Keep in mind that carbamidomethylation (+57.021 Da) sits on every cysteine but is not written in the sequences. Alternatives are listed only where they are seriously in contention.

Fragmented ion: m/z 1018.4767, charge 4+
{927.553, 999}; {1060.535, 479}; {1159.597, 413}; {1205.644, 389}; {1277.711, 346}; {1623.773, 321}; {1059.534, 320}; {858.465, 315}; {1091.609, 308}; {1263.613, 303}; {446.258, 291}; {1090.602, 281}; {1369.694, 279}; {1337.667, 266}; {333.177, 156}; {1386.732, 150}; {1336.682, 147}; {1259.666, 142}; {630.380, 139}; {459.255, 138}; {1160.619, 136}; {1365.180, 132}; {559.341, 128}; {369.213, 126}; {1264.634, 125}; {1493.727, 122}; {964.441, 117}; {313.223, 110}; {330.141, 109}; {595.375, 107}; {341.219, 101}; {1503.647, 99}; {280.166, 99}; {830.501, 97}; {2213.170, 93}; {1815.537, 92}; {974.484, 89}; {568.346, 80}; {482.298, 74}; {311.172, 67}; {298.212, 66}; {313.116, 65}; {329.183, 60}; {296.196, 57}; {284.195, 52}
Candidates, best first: {"LGGLVQPHDGQCHLNEAN[Deamidated]EYTASNQMDYPSLALLGEK": "20%", "LGGLVQPHDGQCHLN[Deamidated]EANEYTASNQMDYPSLALLGEK": "20%", "LGGLVQPHDGQCHLNEANEYTASN[Deamidated]QMDYPSLALLGEK": "15%", "LGGLVQPHDGQCHLNEANEYTASNQ[Deamidated]MDYPSLALLGEK": "10%", "none of these": "35%"}
Peak labels, assuming the first: 284.195: internal-LLG; 298.212: internal-LAL; 313.223: a4; 330.141: internal-SNQ; 333.177: y3; 341.219: b4; 369.213: internal-PSLA; 446.258: y4; 482.298: internal-PSLAL; 559.341: y5; 568.346: b6; 630.380: y6; 830.501: y8; 927.553: y9; 1205.644: y11; 1336.682: y12

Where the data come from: This one is from Homo sapiens. Experimental condition: material: colon mucosa biopsy; clinical group: rheumatoid arthritis, gastrointestinal healthy; method: label-free LC-MS/MS, Q Exactive Plus, positive DDA. Digested with trypsin. Precursors were fragmented using HCD.